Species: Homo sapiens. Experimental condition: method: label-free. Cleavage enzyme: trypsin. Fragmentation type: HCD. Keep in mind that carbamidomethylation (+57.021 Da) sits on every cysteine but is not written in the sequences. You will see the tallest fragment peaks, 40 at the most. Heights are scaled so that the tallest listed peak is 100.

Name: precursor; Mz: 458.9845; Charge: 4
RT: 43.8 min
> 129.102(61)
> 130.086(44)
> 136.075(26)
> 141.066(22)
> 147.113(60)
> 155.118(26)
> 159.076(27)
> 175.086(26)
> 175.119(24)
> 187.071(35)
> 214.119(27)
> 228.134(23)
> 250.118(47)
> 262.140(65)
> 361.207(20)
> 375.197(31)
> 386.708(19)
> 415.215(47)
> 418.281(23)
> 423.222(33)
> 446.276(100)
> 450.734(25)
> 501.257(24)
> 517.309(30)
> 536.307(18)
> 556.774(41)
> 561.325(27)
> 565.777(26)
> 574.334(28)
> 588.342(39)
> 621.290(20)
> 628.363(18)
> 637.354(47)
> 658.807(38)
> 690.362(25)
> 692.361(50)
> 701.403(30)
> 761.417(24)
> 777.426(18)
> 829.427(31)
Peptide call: KVFAAGEETAHMSLVDK (secure, 99%)
Mods: none
Chemical formula: C80H129N21O26S
Calculated monoisotopic mass: 1831.9138 Da
Precursor mass error: -2.7 ppm
Explained intensity: 61%
Bonds covered: 12 of 16
Protein match: Replication factor C subunit 1 (RFC1, P35251)
Species: Homo sapiens
Precursor neutral mass: 1831.909 Da
Fragment annotation: 147.113 = y1, 262.140 = y2, 361.207 = y3, 561.325 = y5, 692.361 = y6, 829.427 = y7, 415.215 = y7^2, 450.734 = y8^2, 501.257 = y9^2, 565.777 = y10^2, 658.807 = y12^2, 446.276 = b4, 517.309 = b5, 574.334 = b6, 129.102 = y1-18, 130.086 = y1-17, 556.774 = y10-18^2, 621.290 = y11-18^2, 418.281 = a4, 159.076 = internal GE-28, 187.071 = internal GE